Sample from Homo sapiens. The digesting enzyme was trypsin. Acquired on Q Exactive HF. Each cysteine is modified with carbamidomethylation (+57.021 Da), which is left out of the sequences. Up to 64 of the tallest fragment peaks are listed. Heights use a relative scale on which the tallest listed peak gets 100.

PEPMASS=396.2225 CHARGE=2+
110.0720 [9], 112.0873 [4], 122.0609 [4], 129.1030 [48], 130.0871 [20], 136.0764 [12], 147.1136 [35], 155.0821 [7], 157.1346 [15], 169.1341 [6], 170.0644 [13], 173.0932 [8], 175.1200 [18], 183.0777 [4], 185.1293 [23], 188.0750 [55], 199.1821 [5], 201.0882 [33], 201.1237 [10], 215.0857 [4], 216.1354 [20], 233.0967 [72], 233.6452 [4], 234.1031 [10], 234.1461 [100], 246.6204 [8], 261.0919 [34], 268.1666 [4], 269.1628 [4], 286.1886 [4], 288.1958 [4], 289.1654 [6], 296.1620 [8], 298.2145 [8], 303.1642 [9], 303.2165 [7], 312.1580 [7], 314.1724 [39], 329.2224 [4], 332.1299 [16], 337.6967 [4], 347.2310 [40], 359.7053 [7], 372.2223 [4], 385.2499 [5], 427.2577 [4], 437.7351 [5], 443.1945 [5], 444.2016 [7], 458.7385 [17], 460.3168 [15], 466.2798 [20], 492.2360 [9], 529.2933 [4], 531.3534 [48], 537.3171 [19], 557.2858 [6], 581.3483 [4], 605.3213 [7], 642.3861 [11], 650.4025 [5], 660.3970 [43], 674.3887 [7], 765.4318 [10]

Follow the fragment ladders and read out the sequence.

A neutral mass of 790.430 Da follows from the precursor at m/z 396.2225 with charge 2+.

Start at 19.018 (water plus a proton) and follow the y series from the C-terminus:
y1 147.1136: +128.0958 = K
y2 234.1461: +87.0325 = S
y3 347.2310: +113.0849 = L/I
y4 460.3168: +113.0858 = L/I
y5 531.3534: +71.0366 = A
y6 660.3970: +129.0436 = E
Beyond the last y ion, up to the whole peptide (MH+): 131.04 = M

b series, read from the N-terminus, starting from a proton (1.007):
b2 261.0919: +260.0846 = maybe E + M; order not shown
b3 332.1299: +71.0380 = A

Answer: the peptide is MEALISK, with calculated mass 790.426 Da. These steps cannot tell L from I.

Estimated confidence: very strong, 99%
Peak labels: y1-18 129.1030, y1-17 130.0871, y1 147.1136, int. AL-28 157.1346, int. EA-28 173.0932, int. EA-18 183.0777, int. AL 185.1293, int. EA 201.0882, int. IS 201.1237, y2-18 216.1354, a2 233.0967, y2 234.1461, b2 261.0919, int. EAL-18 296.1620, int. ALI 298.2145, int. EAL 314.1724, y3-18 329.2224, b3 332.1299, y3 347.2310, int. ALIS 385.2499, int. EALI 427.2577, y4 460.3168, y5 531.3534, y6-18 642.3861, y6 660.3970